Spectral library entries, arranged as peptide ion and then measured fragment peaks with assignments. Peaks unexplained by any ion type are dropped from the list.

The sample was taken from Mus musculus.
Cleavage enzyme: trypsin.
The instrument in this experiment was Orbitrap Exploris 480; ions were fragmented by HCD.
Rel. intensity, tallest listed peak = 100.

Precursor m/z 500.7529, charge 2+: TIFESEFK
[120.081, 31] [F immonium]
[129.102, 14] [y1-18]
[130.086, 6] [y1-17]
[147.113, 10] [y1]
[187.144, 100] [a2]
[215.140, 10] [b2]
[217.084, 5] [int ES]
[277.118, 7] [int FE]
[294.179, 16] [y2]
[364.151, 4] [int FES]
[405.216, 4] [y3-18]
[510.257, 12] [y4]
[639.299, 8] [y5]
[786.362, 47] [y6]
[899.452, 4] [y7]
Confidence: 0.99